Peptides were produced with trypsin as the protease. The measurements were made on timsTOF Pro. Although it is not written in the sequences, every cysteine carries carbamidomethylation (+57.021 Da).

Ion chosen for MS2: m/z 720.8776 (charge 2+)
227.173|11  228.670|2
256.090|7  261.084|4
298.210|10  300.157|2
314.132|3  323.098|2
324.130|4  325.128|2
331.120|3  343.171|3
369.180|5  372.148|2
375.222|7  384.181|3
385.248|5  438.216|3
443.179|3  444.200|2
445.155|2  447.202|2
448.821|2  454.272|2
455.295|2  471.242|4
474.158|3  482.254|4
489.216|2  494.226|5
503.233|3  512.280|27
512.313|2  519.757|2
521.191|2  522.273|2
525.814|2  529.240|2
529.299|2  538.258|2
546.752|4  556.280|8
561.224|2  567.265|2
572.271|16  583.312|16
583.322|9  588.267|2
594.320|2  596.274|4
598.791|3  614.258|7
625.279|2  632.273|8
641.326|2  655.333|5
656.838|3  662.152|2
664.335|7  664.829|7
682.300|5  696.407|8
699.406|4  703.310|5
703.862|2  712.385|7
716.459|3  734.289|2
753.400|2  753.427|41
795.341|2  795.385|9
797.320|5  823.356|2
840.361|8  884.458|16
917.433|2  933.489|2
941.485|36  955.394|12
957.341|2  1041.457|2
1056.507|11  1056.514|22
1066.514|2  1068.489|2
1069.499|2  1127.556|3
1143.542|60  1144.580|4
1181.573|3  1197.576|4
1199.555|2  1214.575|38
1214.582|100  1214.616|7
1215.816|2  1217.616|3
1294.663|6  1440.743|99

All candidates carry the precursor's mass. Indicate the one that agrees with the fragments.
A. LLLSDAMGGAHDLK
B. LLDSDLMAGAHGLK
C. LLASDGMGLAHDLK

Answer: C
Ion matches (b and y): 9 for A, 6 for B and 19 for C.

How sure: 99%
What each peak is: b2 at 227.17 | b3 at 298.21 | int AHD at 324.13 | y3 at 375.22 | b4 at 385.25 | y9(2+) at 471.24 | b5-H2O at 482.25 | y4 at 512.28 | y10-H2O(2+) at 519.76 | y11(2+) at 572.27 | y5 at 583.32 | y12-H2O(2+) at 598.79 | y13-H2O(2+) at 655.33 | y13(2+) at 664.34 | y6 at 696.41 | y7 at 753.43 | y8 at 884.46 | y9 at 941.49 | y10 at 1056.51 | b11 at 1066.51 | y11 at 1143.54 | b12 at 1181.57 | y12-NH3 at 1197.58 | y12 at 1214.58 | b13 at 1294.66 | parent at 1440.74